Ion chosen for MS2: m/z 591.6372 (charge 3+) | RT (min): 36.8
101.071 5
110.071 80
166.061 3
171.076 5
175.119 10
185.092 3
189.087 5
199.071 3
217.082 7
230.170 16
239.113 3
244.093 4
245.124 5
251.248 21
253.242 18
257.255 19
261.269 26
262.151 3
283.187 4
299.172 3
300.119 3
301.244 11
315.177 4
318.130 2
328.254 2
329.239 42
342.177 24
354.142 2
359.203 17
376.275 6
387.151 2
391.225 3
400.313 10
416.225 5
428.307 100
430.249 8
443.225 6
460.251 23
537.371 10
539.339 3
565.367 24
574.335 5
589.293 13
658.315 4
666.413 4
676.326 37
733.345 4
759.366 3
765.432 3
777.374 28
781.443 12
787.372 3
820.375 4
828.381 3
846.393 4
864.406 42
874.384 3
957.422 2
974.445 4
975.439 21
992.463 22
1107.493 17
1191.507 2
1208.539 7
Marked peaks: [(428.307, "b2"), (110.071, "H immonium"), (864.406, "y8"), (329.239, "b1"), (676.326, "y6"), (777.374, "y7"), (565.367, "b3"), (342.177, "y3-NH3"), (460.251, "y4"), (992.463, "y9"), (975.439, "y9-NH3"), (1107.493, "y10"), (359.203, "y3"), (230.170, "intact tag"), (589.293, "y5"), (781.443, "b5"), (301.244, "a1"), (400.313, "a2"), (537.371, "a3"), (175.119, "y1"), (217.082, "internal-TD"), (1208.539, "y11"), (443.225, "y4-NH3"), (101.071, "Q immonium"), (245.124, "y2-NH3"), (171.076, "internal-ST-H2O"), (189.087, "internal-ST"), (974.445, "y9-H2O"), (658.315, "y6-H2O"), (846.393, "y8-H2O"), (244.093, "internal-DQ"), (283.187, "b3 2+"), (666.413, "b4"), (759.366, "y7-H2O"), (391.225, "b5 2+"), (199.071, "internal-TD-H2O"), (185.092, "internal-PS"), (300.119, "internal-TSE-H2O"), (262.151, "y2"), (239.113, "internal-HT"), (354.142, "internal-HTD"), (318.130, "internal-TSE"), (1191.507, "y11-NH3")]
Candidates:
  (tmt)-VVHTDQSTSETPSR (0.99)
Formula: C70[13C]4H122N21[15N]O28
Monoisotopic mass: 1771.8903 Da
Bond coverage: 13 of 13
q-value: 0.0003
Protein match: MADS-box transcription enhancer factor 2A (MGAL_10B044649, A0A8B6FEN9)
Protein's organism: Mytilus galloprovincialis
Order not fixed by the main ion series: none

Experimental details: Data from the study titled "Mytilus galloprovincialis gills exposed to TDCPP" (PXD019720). The sample was taken from Mytilus galloprovincialis. Sample conditions: run type: fraction series; material: gills; mixed conditions: control, solvent control (acetone) and TDCPP 10 µg/L at 7 and 28 days; extract: high pH reversed-phase peptide fraction; fraction: fraction 4. The protein sample was treated with trypsin for digestion. The instrument in this experiment was LTQ Orbitrap Elite.